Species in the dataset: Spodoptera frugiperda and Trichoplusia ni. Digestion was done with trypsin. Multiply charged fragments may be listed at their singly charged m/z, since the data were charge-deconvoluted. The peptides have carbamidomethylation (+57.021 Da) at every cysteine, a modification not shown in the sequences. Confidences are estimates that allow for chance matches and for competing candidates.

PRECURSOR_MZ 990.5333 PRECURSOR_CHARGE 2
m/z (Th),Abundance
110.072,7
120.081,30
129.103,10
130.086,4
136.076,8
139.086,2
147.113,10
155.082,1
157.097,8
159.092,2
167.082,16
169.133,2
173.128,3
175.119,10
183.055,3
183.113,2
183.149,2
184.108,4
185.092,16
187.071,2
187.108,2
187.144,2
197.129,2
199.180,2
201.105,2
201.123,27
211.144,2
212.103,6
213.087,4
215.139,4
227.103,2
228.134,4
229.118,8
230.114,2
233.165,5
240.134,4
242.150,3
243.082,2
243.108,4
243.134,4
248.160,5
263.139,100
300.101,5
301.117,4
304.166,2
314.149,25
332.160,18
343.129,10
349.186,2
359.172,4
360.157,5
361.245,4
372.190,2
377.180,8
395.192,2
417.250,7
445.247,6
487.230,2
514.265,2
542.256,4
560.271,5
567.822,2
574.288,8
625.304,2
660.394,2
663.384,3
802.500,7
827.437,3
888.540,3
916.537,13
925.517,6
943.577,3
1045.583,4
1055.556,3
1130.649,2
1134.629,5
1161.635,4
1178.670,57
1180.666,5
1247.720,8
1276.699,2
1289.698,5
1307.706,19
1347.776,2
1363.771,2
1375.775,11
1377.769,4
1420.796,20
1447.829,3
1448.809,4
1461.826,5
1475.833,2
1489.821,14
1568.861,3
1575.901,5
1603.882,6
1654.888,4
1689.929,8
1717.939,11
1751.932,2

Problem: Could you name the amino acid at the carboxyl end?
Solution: Phenylalanine [F].

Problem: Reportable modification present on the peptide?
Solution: No.

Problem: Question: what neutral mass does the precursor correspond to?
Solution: A neutral mass of 1979.052 Da follows from (m/z − 1.00728) × 2.

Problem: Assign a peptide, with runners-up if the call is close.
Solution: DIPSFIEPRPPLIQNPF (0.99)

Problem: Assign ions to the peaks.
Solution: 263.139 -> y2; 1178.670 -> y10; 120.081 -> immonium F; 201.123 -> a2; 314.149 -> internal PSF-H2O; 1420.796 -> y12; 1307.706 -> y11; 332.160 -> internal PSF; 185.092 -> internal PS; 167.082 -> internal PS-H2O; 1717.939 -> b15; 1689.929 -> a15; 574.288 -> internal PSFIE; 377.180 -> y3; 157.097 -> internal PS-CO; 229.118 -> b2; 925.517 -> y8; 445.247 -> internal IPSF; 212.103 -> internal NP; 1603.882 -> b14; 1289.698 -> y11-H2O; 560.271 -> b5; 360.157 -> y3-NH3; 359.172 -> y3-H2O; 243.108 -> internal QN; 243.134 -> internal IE; 1161.635 -> y10-NH3; 1654.888 -> y14; 542.256 -> b5-H2O; 184.108 -> internal NP-CO; 215.139 -> internal IE-CO; 1447.829 -> a13; 663.384 -> internal PPLIQN; 242.150 -> internal IQ; 1055.556 -> b9; 1751.932 -> y15; 487.230 -> y4-H2O; 395.192 -> b4-H2O; 183.149 -> internal IP-CO; 211.144 -> internal IP; 227.103 -> internal EP; 1475.833 -> b13

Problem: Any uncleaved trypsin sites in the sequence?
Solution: It has none.

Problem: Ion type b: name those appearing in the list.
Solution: b2, b5, b9, b13, b14 and b15.